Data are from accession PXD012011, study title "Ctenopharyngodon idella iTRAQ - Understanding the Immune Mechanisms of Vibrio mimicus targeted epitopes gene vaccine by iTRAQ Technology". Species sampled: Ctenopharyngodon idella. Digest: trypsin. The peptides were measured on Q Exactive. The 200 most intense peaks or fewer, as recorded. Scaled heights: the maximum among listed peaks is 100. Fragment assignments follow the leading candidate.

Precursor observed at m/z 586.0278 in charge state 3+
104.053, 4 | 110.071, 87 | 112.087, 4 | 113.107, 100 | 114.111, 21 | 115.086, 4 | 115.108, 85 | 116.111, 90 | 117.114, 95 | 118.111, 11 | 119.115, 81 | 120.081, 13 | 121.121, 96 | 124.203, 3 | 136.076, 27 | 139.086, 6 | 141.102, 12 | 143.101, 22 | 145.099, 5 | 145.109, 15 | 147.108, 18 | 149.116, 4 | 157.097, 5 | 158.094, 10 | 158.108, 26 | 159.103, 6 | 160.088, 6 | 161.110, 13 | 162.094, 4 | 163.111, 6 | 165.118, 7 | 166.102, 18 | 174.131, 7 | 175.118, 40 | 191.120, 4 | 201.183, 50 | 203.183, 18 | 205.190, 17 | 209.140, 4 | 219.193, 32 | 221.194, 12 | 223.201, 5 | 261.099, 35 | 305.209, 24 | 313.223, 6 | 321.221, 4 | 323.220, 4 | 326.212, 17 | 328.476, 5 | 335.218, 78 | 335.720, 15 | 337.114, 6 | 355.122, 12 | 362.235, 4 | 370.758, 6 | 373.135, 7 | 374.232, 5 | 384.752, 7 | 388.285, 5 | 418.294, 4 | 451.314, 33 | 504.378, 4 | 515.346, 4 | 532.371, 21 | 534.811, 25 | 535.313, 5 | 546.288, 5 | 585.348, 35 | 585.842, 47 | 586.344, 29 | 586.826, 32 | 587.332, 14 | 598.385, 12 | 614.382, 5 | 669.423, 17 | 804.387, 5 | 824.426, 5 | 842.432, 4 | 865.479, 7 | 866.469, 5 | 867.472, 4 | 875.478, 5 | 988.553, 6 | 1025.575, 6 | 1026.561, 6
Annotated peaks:
110.071 H immonium
113.107 tag reporter
114.111 tag reporter
115.108 tag reporter
116.111 tag reporter
117.114 tag reporter
118.111 tag reporter
119.115 tag reporter
121.121 tag reporter
136.076 Y immonium
305.209 tag ion
326.212 b3-H2O 2+
335.218 b3 2+
335.720 b3 2+ M+1
384.752 b4 2+
451.314 y1
504.378 a2
515.346 b2-NH3
532.371 b2
614.382 y2
669.423 b3
875.478 y4
Call: [iTRAQ8plex]-KVHVIFNYK[iTRAQ8plex], uncertain; or K[iTRAQ8plex]VHVIFNYK[iTRAQ8plex], outside chance
Precursor neutral mass: 1755.062 Da